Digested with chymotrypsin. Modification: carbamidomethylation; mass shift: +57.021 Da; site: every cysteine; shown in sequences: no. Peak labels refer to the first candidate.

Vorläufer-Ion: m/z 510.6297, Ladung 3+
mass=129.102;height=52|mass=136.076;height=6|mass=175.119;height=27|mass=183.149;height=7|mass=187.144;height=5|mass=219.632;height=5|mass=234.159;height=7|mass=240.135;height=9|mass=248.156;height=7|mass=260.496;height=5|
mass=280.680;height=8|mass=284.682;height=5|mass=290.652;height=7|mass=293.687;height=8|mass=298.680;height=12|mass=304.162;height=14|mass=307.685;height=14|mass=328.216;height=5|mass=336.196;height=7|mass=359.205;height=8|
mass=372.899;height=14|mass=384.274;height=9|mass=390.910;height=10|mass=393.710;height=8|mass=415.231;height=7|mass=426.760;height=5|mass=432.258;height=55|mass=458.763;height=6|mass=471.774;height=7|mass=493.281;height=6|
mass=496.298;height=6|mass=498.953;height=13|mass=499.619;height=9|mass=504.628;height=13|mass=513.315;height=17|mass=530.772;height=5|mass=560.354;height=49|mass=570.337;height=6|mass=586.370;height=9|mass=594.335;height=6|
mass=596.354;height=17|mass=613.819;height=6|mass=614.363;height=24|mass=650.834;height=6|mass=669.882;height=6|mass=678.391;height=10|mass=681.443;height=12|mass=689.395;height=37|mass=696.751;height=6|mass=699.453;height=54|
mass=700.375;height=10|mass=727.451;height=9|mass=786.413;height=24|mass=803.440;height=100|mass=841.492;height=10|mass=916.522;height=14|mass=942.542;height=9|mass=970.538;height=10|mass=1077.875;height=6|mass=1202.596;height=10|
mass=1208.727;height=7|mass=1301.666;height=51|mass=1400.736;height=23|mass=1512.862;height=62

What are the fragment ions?
y1 = 175.119, y2 = 304.162, y3 = 432.258, y4 = 560.354, y4^2 = 280.680, y5 = 689.395, y6 = 803.440, y7 = 916.522, y7^2 = 458.763, b3 = 384.274, b4 = 513.315, b5 = 614.363, b5^2 = 307.685, b6 = 727.451, b7 = 841.492, b8 = 970.538, b11^2 = 678.391, y3-NH3 = 415.231, y5-H2O^2 = 336.196, y6-NH3 = 786.413, y6-NH3^2 = 393.710, b4-H2O^2 = 248.156, b5-H2O = 596.354, b5-H2O^2 = 298.680, a5 = 586.370, a6 = 699.453, a8 = 942.542, precursor-H2O^3 = 504.628

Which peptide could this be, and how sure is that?
#1 RVKETINEKKER (confidence 99%)

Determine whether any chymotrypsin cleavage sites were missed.
The peptide contains none.